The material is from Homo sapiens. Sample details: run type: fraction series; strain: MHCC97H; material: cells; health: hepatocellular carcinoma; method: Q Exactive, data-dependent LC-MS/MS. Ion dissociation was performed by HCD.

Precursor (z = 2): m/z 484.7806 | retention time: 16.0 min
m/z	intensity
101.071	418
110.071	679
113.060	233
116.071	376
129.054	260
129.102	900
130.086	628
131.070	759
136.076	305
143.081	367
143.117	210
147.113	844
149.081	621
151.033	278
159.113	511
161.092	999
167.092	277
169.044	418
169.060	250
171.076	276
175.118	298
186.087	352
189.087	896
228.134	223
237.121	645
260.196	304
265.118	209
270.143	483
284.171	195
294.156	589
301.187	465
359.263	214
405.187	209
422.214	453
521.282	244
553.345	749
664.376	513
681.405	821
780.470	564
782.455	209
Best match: TSVQGHVLK (near certain)
Elemental formula: C42H73N13O13
Calculated monoisotopic mass: 967.5451 Da
Precursor mass error: +1.6 ppm
Bond coverage: 6 of 8
Source protein: Mediator of RNA polymerase II transcription subunit 12 (MED12, Q93074)
Position in protein: 1437-1445
Measured neutral mass: 967.547 Da
Stretches of unproven order: T1-S2, G5-H6
Peaks accounted for: y1 147.113, y2 260.196, y3 359.263, y5 553.345, y6 681.405, y7 780.470, b2 189.087, y1-18 129.102, y1-17 130.086, y6-17 664.376, b2-18 171.076, b3-18 270.143, a2 161.092, int. QG 186.087, int. VQ 228.134, int. GHV 294.156, int. VQGH 422.214, immonium Q 101.071, immonium H 110.071